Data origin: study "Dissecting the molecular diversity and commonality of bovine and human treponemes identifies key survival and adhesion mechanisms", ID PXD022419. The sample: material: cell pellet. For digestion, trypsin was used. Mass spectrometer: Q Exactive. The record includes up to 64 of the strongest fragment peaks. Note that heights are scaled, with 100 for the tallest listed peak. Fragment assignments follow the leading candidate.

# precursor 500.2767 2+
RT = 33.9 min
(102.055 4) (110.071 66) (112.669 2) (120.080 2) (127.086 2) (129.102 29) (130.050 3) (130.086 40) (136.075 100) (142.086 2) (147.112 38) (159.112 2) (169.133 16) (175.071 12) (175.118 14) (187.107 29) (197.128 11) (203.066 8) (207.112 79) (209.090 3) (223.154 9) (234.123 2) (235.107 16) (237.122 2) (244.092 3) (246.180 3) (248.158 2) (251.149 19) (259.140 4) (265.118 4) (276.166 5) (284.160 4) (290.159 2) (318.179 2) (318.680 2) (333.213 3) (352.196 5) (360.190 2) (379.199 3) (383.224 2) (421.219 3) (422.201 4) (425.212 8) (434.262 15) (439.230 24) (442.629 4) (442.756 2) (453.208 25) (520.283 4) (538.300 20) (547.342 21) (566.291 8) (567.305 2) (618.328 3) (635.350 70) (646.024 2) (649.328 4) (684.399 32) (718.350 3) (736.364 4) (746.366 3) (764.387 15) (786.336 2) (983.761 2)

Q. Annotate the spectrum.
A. 110.071 (Imm-H), 129.102 (y1-H2O), 130.086 (y1-NH3), 147.112 (y1), 175.071 (a2), 203.066 (b2), 246.180 (y2), 333.213 (y3), 352.196 (int HLT), 425.212 (a4), 434.262 (y4), 442.756 (y8++), 453.208 (b4), 547.342 (y5), 566.291 (b5), 649.328 (b6-H2O), 684.399 (y6), 736.364 (b7-H2O)

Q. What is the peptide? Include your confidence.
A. DSLHLTSVK 99%
Probable second peptide in the scan: AYEPVYTR, 2+, precursor 499.75. Ions: 175.118 (y1), 235.107 (b2), 276.166 (y2), 439.230 (y3), 538.300 (y4), 635.350 (y5), 764.387 (y6)